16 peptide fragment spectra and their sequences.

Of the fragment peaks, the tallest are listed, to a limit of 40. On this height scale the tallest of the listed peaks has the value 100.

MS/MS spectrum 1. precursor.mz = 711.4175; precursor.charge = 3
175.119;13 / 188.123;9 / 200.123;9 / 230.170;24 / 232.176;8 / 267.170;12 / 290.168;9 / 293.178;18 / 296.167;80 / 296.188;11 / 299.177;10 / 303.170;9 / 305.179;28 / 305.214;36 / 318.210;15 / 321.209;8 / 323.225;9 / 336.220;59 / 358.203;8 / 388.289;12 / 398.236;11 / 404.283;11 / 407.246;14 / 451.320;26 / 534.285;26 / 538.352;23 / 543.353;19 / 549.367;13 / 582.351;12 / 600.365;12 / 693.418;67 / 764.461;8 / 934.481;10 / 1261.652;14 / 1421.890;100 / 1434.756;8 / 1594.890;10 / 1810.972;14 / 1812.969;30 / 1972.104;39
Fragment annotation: 451.320 [y1] | 538.352 [y2] | 534.285 [b2] | 934.481 [b6] | 1594.890 [b9] | 305.214 [tag ion]
Ranked matches: {"[TMTpro]-NDITGELK[TMTpro]DSK[TMTpro]": "90%"}
Precursor neutral mass: 2131.231 Da

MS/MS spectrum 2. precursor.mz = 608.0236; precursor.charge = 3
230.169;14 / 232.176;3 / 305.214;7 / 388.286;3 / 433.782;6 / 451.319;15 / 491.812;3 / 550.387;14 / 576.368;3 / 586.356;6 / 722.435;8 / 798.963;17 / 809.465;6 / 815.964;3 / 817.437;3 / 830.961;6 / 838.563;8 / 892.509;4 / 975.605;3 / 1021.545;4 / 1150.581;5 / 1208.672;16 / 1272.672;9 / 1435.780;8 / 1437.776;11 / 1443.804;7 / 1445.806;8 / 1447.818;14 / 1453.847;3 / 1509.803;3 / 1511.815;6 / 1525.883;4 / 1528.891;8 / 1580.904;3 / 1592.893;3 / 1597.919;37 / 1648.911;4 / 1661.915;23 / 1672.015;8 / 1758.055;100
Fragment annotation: 451.319 [y1] | 550.387 [y2] | 722.435 [y4] | 809.465 [y5] | 433.782 [b2 2+] | 1272.672 [b6] | 892.509 [y6-CH4SO] | 1021.545 [y7-CH4SO] | 1208.672 [b6-CH4SO] | 838.563 [a2] | 305.214 [tag ion]
Ranked matches: {"[TMTpro]-K[TMTpro]EM[Oxidation]SGDVK[TMTpro]": "99%"}
Precursor neutral mass: 1821.049 Da

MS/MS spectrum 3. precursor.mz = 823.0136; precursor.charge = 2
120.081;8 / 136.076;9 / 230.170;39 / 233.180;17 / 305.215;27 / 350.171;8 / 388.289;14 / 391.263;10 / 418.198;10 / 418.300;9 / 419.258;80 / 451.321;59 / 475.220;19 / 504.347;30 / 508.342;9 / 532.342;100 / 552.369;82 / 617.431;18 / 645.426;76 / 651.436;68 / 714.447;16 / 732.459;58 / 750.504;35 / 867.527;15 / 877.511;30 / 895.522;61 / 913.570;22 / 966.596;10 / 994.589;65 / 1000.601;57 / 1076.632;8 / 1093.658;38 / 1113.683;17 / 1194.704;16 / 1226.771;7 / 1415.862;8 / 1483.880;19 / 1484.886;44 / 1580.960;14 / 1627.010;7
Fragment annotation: 451.321 [y1] | 552.369 [y2] | 651.436 [y3] | 750.504 [y4] | 913.570 [y5] | 1000.601 [y6] | 1113.683 [y7] | 1226.771 [y8] | 419.258 [b1] | 532.342 [b2] | 645.426 [b3] | 732.459 [b4] | 895.522 [b5] | 994.589 [b6] | 1093.658 [b7] | 1194.704 [b8] | 714.447 [b4-H2O] | 877.511 [b5-H2O] | 1076.632 [b7-NH3] | 391.263 [a1] | 504.347 [a2] | 617.431 [a3] | 867.527 [a5] | 966.596 [a6] | 350.171 [internal SYV] | 136.076 [imm(Y)] | 305.215 [tag ion]
Ranked matches: {"[TMTpro]-NLISYVVTK[TMTpro]": "99%"}
Precursor neutral mass: 1644.013 Da

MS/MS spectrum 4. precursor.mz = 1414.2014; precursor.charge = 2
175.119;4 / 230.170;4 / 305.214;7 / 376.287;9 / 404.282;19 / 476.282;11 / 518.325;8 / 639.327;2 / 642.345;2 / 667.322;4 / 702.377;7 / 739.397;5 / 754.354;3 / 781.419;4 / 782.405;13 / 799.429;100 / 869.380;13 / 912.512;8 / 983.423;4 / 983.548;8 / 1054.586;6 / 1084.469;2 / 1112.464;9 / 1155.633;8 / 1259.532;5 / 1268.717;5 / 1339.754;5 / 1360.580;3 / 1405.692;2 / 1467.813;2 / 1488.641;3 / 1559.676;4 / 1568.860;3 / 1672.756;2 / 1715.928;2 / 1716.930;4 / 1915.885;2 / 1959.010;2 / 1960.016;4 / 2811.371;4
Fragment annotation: 175.119 [y1] | 476.282 [y4] | 702.377 [y6] | 799.429 [y7] | 912.512 [y8] | 983.548 [y9] | 1054.586 [y10] | 1155.633 [y11] | 1268.717 [y12] | 1339.754 [y13] | 1467.813 [y14] | 1568.860 [y15] | 1715.928 [y16] | 1959.010 [y18] | 404.282 [b1] | 518.325 [b2] | 667.322 [b3] | 754.354 [b4] | 869.380 [b5] | 983.423 [b6] | 1112.464 [b7] | 1259.532 [b8] | 1360.580 [b9] | 1488.641 [b10] | 1559.676 [b11] | 1672.756 [b12] | 1915.885 [b15] | 781.419 [y7-H2O] | 782.405 [y7-NH3] | 376.287 [a1] | 639.327 [a3] | 1084.469 [a7] | 1405.692 [prec-NH3 2+] | 305.214 [tag ion]
Ranked matches: {"[+304.2071]-VNC[+45.9877]SDNEFTQALTAAIPPESLTR": "90%"}
Precursor neutral mass: 2826.388 Da

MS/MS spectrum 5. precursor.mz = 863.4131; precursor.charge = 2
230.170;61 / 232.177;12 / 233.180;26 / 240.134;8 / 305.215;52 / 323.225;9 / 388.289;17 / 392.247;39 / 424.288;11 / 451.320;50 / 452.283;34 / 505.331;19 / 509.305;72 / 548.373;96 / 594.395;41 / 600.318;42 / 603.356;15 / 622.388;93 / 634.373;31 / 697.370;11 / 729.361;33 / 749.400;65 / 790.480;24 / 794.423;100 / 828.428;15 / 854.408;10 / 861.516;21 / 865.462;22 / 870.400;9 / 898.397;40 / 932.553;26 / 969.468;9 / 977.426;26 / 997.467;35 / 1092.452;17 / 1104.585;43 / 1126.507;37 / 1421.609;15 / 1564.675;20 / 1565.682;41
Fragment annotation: 451.320 [y1] | 600.318 [y2] | 729.361 [y3] | 828.428 [y4] | 977.426 [y5] | 1092.452 [y6] | 392.247 [b1] | 505.331 [b2] | 634.373 [b3] | 749.400 [b4] | 898.397 [b5] | 997.467 [b6] | 1126.507 [b7] | 870.400 [a5] | 969.468 [a6] | 854.408 [prec-H2O 2+] | 305.215 [tag ion]
Ranked matches: {"[+304.2071]-SLEDC[+45.9877]VEC[+45.9877]K[+304.2071]": "90%"}
Precursor neutral mass: 1724.812 Da

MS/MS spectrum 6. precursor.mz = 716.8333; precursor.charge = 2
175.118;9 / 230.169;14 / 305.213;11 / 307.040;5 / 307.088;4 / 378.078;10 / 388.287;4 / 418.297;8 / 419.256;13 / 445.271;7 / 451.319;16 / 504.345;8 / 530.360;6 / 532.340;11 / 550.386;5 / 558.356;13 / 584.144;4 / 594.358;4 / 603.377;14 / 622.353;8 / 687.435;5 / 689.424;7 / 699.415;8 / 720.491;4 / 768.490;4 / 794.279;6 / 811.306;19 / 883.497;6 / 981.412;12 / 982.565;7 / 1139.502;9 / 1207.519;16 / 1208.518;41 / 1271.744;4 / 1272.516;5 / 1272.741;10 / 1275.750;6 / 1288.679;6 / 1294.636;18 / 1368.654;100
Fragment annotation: 175.118 [y1] | 811.306 [y7] | 981.412 [y9] | 622.353 [b3] | 307.088 [y2-NH3] | 584.144 [y5-NH3] | 794.279 [y7-NH3] | 445.271 [b2-CH4SO] | 558.356 [b3-CH4SO] | 768.490 [b5-CH4SO] | 594.358 [a3] | 305.213 [tag ion]
Ranked matches: {"[+304.2071]-M[+15.9949]GIPIC[+45.9877]GAC[+45.9877]R": "90%"}
Precursor neutral mass: 1431.652 Da

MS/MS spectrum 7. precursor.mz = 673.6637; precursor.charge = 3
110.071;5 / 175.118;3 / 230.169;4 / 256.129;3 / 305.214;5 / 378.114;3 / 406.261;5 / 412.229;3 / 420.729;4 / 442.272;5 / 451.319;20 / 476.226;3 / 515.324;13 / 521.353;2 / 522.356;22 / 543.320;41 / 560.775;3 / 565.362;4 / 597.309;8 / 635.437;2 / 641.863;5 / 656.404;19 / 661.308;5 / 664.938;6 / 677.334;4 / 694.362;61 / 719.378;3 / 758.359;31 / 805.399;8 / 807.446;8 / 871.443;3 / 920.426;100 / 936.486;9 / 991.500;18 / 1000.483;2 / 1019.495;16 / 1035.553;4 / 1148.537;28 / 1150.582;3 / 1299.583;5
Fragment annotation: 175.118 [y1] | 476.226 [y4] | 661.308 [y6] | 758.359 [y7] | 871.443 [y8] | 1000.483 [y9] | 406.261 [b1] | 543.320 [b2] | 656.404 [b3] | 805.399 [b4] | 920.426 [b5] | 1019.495 [b6] | 1148.537 [b7] | 412.229 [y4-CH4SO] | 597.309 [y6-CH4SO] | 694.362 [y7-CH4SO] | 807.446 [y8-CH4SO] | 936.486 [y9-CH4SO] | 1035.553 [y10-CH4SO] | 1150.582 [y11-CH4SO] | 1299.583 [y12-CH4SO] | 515.324 [a2] | 991.500 [a6] | 378.114 [internal LC[+45.9877]D] | 110.071 [imm(H)] | 305.214 [tag ion]
Ranked matches: {"[+304.2071]-THLC[+45.9877]DVEIPGQGPM[+15.9949]R": "90%"}
Precursor neutral mass: 2017.969 Da

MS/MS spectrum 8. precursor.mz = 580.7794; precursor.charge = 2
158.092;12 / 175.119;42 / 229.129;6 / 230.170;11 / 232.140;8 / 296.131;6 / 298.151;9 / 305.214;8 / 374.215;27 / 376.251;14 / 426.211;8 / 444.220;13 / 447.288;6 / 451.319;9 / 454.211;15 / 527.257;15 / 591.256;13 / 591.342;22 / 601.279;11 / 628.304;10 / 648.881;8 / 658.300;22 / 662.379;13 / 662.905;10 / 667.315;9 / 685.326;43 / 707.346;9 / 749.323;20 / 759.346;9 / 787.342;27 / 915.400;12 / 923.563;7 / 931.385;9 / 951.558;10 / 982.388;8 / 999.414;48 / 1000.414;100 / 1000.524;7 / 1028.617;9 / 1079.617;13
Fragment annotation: 175.119 [y1] | 374.215 [y3] | 707.346 [y6] | 454.211 [b1] | 601.279 [b2] | 658.300 [b3] | 787.342 [b4] | 915.400 [b5] | 158.092 [y1-NH3] | 229.129 [y2-NH3] | 426.211 [a1] | 759.346 [a4] | 305.214 [tag ion]
Ranked matches: {"[+304.2071]-C[+45.9877]FGEQAR": "90%"}
Precursor neutral mass: 1159.544 Da

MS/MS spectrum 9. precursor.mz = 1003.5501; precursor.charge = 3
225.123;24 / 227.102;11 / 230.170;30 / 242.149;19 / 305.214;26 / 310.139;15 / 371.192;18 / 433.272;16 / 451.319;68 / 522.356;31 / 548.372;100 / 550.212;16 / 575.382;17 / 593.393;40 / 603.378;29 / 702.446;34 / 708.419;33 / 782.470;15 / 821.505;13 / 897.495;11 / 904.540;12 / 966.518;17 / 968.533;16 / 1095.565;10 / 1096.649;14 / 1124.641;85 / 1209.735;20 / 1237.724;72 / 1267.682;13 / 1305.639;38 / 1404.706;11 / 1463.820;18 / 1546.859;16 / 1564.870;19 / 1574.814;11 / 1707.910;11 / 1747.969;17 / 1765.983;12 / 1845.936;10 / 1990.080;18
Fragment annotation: 451.319 [y1] | 522.356 [y2] | 593.393 [y3] | 708.419 [y4] | 821.505 [y5] | 968.533 [y6] | 1124.641 [b4] | 1237.724 [b5] | 1463.820 [b7] | 1564.870 [b8] | 575.382 [y3-H2O] | 904.540 [y6-CH4SO] | 1267.682 [y9-CH4SO] | 1707.910 [y13-CH4SO] | 1546.859 [b8-H2O] | 1747.969 [b10-NH3] | 1096.649 [a4] | 1209.735 [a5] | 227.102 [internal PE] | 371.192 [internal LDAA] | 305.214 [tag ion]
Ranked matches: {"[TMTpro]-K[TMTpro]EEEIPETISFEM[Oxidation]LDAAK[TMTpro]": "99%"}
Precursor neutral mass: 3007.628 Da

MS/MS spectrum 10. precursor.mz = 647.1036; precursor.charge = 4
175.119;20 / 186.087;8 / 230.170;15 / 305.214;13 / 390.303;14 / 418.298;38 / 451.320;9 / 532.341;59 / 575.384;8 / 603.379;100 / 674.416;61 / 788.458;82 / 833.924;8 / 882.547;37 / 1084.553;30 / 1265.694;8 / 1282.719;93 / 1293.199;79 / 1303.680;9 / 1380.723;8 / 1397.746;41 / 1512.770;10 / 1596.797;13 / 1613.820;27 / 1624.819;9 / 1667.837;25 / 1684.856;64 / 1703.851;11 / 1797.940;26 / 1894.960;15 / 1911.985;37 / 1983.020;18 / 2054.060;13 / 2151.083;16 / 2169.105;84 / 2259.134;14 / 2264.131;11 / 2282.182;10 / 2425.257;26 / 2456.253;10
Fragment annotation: 175.119 [y1] | 882.547 [y5] | 1282.719 [y8] | 1397.746 [y9] | 1512.770 [y10] | 1613.820 [y11] | 1684.856 [y12] | 1797.940 [y13] | 1911.985 [y14] | 1983.020 [y15] | 2054.060 [y16] | 1084.553 [y17 2+] | 418.298 [b1] | 532.341 [b2] | 603.379 [b3] | 674.416 [b4] | 788.458 [b5] | 1303.680 [b10] | 1703.851 [b13] | 1265.694 [y8-NH3] | 1380.723 [y9-NH3] | 1596.797 [y11-NH3] | 1667.837 [y12-NH3] | 833.924 [y12-H2O 2+] | 1894.960 [y14-NH3] | 2151.083 [y17-NH3] | 390.303 [a1] | 575.384 [a3] | 1293.199 [prec 2+] | 186.087 [internal NA] | 305.214 [tag ion]
Ranked matches: {"[TMTpro]-INAANIATDDERDK[TMTpro]FAGR": "99%"}
Precursor neutral mass: 2584.385 Da

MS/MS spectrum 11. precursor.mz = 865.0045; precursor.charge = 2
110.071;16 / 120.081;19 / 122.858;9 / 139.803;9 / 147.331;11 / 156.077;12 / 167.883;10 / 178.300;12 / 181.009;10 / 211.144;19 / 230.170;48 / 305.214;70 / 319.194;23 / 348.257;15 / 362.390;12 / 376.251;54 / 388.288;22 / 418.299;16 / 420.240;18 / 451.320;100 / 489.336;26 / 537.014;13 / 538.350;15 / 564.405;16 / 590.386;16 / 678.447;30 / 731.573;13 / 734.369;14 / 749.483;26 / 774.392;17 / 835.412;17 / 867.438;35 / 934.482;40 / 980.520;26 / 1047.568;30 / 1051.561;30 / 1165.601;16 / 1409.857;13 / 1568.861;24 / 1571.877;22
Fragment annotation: 451.320 [y1] | 564.405 [y2] | 678.447 [y3] | 749.483 [y4] | 376.251 [b1] | 489.336 [b2] | 590.386 [b3] | 867.438 [b5] | 980.520 [b6] | 1051.561 [b7] | 1165.601 [b8] | 348.257 [a1] | 305.214 [tag ion]
Ranked matches: {"[+304.2071]-ALTC[+45.9877]QLANLK[+304.2071]": "90%"}
Precursor neutral mass: 1727.994 Da

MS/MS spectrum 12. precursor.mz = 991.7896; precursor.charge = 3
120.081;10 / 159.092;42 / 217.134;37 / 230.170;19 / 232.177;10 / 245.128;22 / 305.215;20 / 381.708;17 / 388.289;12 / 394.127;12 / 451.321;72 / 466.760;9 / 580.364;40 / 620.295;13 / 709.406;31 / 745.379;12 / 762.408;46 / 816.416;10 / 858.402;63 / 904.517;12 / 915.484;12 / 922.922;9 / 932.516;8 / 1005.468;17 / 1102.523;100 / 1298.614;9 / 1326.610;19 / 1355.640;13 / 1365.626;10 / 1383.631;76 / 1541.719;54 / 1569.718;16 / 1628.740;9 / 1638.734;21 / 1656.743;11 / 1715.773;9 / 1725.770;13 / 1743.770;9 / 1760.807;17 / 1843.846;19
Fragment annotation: 451.321 [y1] | 580.364 [y2] | 709.406 [y3] | 858.402 [y4] | 1005.468 [y5] | 1102.523 [y6] | 762.408 [b4] | 381.708 [b4 2+] | 932.516 [b6] | 466.760 [b6 2+] | 620.295 [b9 2+] | 1326.610 [b10] | 1383.631 [b11] | 1569.718 [b12] | 1656.743 [b13] | 1743.770 [b14] | 745.379 [b4-NH3] | 816.416 [b5-NH3] | 915.484 [b6-NH3] | 1365.626 [b11-H2O] | 1638.734 [b13-H2O] | 1725.770 [b14-H2O] | 904.517 [a6] | 1298.614 [a10] | 1355.640 [a11] | 1541.719 [a12] | 1628.740 [a13] | 1715.773 [a14] | 217.134 [internal PF-CO] | 245.128 [internal PF] | 394.127 [internal PFC[+45.9877]] | 120.081 [imm(F)] | 159.092 [imm(W)] | 305.215 [tag ion]
Ranked matches: {"[+304.2071]-ERGDAVC[+45.9877]TGSGWSSQPFC[+45.9877]EEK[+304.2071]": "90%"}
Precursor neutral mass: 2972.347 Da

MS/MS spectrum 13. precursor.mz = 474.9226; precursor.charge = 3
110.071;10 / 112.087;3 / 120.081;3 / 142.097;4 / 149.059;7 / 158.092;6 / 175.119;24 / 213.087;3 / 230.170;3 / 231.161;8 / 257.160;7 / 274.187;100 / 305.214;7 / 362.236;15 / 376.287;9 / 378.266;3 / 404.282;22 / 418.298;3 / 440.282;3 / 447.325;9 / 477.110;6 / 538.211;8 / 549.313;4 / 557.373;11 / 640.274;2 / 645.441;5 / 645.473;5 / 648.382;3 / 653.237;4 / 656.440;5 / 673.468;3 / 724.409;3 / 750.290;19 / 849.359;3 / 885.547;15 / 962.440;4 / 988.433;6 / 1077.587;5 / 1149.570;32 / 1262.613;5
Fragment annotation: 175.119 [y1] | 274.187 [y2] | 538.211 [y4] | 653.237 [y5] | 750.290 [y6] | 849.359 [y7] | 962.440 [y8] | 231.161 [b1 2+] | 673.468 [b3] | 885.547 [b5] | 1149.570 [b7] | 158.092 [y1-NH3] | 257.160 [y2-NH3] | 557.373 [b2-NH3] | 656.440 [b3-NH3] | 645.473 [a3] | 213.087 [internal PD] | 477.110 [internal PDC[+45.9877]D] | 112.087 [imm(R-NH3)] | 305.214 [tag ion]
Ranked matches: {"[+304.2071]-RLVPDC[+45.9877]DVR": "90%"}
Precursor neutral mass: 1421.746 Da

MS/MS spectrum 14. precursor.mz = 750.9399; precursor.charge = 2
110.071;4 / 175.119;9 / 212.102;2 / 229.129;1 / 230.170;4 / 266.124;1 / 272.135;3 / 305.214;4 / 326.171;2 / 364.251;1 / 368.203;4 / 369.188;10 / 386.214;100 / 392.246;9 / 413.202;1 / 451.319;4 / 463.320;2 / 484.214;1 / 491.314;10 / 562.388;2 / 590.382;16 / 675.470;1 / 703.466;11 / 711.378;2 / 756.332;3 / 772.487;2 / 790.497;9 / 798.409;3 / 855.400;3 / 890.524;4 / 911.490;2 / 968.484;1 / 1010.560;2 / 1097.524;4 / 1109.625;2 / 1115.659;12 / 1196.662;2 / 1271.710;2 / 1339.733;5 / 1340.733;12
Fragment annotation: 175.119 [y1] | 386.214 [y3] | 711.378 [y6] | 798.409 [y7] | 911.490 [y8] | 1010.560 [y9] | 1109.625 [y10] | 392.246 [b1] | 491.314 [b2] | 590.382 [b3] | 703.466 [b4] | 790.497 [b5] | 1115.659 [b8] | 272.135 [y2-NH3] | 368.203 [y3-H2O] | 369.188 [y3-NH3] | 484.214 [y4-NH3] | 772.487 [b5-H2O] | 364.251 [a1] | 463.320 [a2] | 562.388 [a3] | 675.470 [a4] | 212.102 [internal PN] | 326.171 [internal PLD] | 413.202 [internal SPLD] | 305.214 [tag ion]
Ranked matches: {"[TMTpro]-SVVISPLDPNR": "99%"}
Precursor neutral mass: 1499.865 Da

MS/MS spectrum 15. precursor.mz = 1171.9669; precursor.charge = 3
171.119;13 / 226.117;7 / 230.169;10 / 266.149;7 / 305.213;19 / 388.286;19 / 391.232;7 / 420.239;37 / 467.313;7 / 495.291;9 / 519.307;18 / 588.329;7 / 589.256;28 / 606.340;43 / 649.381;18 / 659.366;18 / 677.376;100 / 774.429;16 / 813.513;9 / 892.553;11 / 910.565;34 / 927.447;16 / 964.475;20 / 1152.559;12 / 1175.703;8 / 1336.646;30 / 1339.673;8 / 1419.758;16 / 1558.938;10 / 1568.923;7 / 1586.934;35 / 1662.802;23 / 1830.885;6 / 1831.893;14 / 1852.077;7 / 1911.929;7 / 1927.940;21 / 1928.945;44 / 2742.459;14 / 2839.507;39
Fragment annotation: 589.256 [y5] | 927.447 [y8] | 1152.559 [y10] | 1336.646 [y12] | 1662.802 [y15] | 1830.885 [y17] | 1927.940 [y18] | 964.475 [y18 2+] | 420.239 [b1] | 519.307 [b2] | 606.340 [b3] | 677.376 [b4] | 774.429 [b5] | 1586.934 [b10] | 1852.077 [b13] | 588.329 [b3-H2O] | 659.366 [b4-H2O] | 1568.923 [b10-H2O] | 649.381 [a4] | 1558.938 [a10] | 226.117 [internal QP] | 266.149 [internal APP] | 391.232 [internal PPPV] | 813.513 [internal PPVSK[+304.2071]] | 910.565 [internal PPPVSK[+304.2071]] | 305.213 [tag ion] | 1928.945 [y18 13C]
Ranked matches: {"[+304.2071]-DVSAPPPVSK[+304.2071]PPAPTQPSPQPQIPC[+45.9877]PAR": "90%"}
Precursor neutral mass: 3512.879 Da

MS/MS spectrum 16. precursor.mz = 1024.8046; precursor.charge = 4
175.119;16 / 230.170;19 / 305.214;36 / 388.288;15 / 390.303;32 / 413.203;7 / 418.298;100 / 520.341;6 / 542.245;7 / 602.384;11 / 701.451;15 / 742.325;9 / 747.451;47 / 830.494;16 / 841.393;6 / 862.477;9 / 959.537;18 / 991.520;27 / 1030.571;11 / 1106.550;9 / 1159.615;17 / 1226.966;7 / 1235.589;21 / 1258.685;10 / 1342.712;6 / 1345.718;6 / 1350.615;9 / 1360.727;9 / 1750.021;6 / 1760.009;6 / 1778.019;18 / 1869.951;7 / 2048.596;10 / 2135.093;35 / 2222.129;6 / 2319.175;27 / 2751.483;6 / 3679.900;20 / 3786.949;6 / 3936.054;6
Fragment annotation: 175.119 [y1] | 747.451 [y6] | 862.477 [y7] | 991.520 [y8] | 1106.550 [y9] | 1235.589 [y10] | 1350.615 [y11] | 1869.951 [y13] | 2135.093 [y16] | 2222.129 [y17] | 2319.175 [y18] | 2751.483 [y19] | 1226.966 [y28 3+] | 418.298 [b1] | 602.384 [b3] | 701.451 [b4] | 830.494 [b5] | 959.537 [b6] | 1030.571 [b7] | 1159.615 [b8] | 1258.685 [b9] | 1345.718 [b10] | 1778.019 [b11] | 1760.009 [b11-H2O] | 390.303 [a1] | 1750.021 [a11] | 2048.596 [prec 2+] | 413.203 [internal PSVE] | 520.341 [internal SK[TMTpro]] | 542.245 [internal PSVEE] | 305.214 [tag ion]
Ranked matches: {"[TMTpro]-LPSVEEAEVSK[TMTpro]PSPPASK[TMTpro]DEDEDFQAILR": "99%"}
Precursor neutral mass: 4095.189 Da

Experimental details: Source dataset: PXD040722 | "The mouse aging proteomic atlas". The analysed material came from Mus musculus. Digestion of the proteins employed trypsin. Run on Orbitrap Fusion Lumos.